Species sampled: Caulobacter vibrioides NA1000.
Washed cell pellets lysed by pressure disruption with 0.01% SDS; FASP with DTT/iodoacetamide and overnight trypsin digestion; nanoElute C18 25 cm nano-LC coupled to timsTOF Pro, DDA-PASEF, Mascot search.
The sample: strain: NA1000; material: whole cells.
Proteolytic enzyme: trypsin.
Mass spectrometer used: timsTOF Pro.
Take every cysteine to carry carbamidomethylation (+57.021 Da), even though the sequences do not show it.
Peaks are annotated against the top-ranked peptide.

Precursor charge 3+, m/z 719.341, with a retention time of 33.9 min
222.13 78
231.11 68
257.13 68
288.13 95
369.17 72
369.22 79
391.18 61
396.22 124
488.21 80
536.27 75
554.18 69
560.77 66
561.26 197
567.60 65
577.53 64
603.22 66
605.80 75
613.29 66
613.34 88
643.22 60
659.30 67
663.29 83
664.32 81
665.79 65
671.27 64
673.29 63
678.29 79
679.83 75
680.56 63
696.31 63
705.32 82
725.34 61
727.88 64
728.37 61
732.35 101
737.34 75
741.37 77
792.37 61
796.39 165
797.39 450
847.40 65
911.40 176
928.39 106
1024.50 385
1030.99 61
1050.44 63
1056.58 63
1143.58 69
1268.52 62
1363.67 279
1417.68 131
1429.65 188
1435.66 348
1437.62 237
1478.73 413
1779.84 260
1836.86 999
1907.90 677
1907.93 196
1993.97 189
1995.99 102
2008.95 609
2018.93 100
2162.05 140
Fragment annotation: y14 at 1478.73, y15++ at 797.39, y16 at 1779.84, y17 at 1836.86, y18 at 1907.90, y19 at 2008.95, b6 at 678.29, y5-NH3 at 613.34, b2-H2O at 231.11, b14-H2O at 1437.62
Sequences that fit:
  FTAGWDGGEQVYGSADIARR	strong, 90%
PTMs: none | Formula: C94H138N28O31 | Calculated monoisotopic mass: 2155.0083 Da | Matched intensity: 41% | Bonds covered: 6 of 19 | Source protein: TonB-dependent receptor (CCNA_03023, A0A0H3CAJ6) | Residues: 186-205 | Taxon: Caulobacter vibrioides | Order not fixed by the main ion series: G7-R20